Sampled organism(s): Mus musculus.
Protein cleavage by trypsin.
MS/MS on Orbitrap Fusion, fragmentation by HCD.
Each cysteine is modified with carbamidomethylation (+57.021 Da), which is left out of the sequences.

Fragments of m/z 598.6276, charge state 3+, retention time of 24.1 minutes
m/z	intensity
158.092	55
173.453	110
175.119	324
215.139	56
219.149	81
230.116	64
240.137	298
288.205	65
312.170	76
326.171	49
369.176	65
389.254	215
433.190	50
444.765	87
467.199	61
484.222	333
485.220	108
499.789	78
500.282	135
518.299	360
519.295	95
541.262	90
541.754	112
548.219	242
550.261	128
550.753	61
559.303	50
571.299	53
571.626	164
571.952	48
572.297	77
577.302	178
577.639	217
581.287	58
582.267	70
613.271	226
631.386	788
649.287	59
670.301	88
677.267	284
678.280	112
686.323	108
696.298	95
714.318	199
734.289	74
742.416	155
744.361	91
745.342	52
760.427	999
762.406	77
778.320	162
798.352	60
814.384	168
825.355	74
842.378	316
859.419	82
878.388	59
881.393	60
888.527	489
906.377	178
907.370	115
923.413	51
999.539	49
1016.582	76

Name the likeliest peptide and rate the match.
#1 RM(+15.99)EDETQKELETLR (99%)

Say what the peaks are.
760.427,y6
631.386,y5
888.527,y7
518.299,y4
484.222,b4-CH4SO
175.119,y1
842.378,b7-CH4SO
677.267,b5
548.219,b4
577.639,parent-CH4SO+++ 13C
389.254,y3
906.377,b7
577.302,parent-CH4SO+++
778.320,b6
742.416,y6-H2O
500.282,y4-H2O
444.765,y7++
499.789,y8-H2O++
1016.582,y8
288.205,y2
230.116,internal-TQ
215.139,internal-TL
158.092,y1-NH3
745.342,b12-NH3++
433.190,b3

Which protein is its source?
Phosphatidylinositol transfer protein beta isoform (Pitpnb, Q8JZZ5), residues 245 to 258.

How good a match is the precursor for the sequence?
Theoretical m/z = 598.6281, thus error = -0.9 ppm.